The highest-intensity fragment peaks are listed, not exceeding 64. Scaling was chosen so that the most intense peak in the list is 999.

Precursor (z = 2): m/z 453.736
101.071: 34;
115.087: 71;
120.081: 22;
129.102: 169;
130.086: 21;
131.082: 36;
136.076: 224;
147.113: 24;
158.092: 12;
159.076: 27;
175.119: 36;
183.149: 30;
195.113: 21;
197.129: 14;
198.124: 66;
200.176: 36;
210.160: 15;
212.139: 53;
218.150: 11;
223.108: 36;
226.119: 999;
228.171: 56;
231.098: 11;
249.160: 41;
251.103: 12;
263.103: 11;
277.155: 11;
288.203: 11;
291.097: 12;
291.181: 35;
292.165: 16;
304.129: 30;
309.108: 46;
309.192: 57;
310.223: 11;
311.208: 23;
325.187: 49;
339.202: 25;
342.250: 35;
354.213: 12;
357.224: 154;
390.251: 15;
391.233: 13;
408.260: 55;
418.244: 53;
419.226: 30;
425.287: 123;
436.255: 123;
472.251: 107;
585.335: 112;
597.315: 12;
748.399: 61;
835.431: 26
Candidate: ASK[Carbamidomethyl]QSNSK (40%)
Neutral mass: 905.457 Da
Matched peaks:
ion	m/z
y1 +K	147.113
y6	748.399
y7 +S	835.431
b2 +AS	159.076
b4 +K[Carbamidomethyl]Q	472.251
y1-H2O	129.102
y1-NH3	130.086
a2	131.082
Q immonium	101.071

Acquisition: The protein sample was treated with trypsin for digestion. Instrument: Q Exactive HF-X.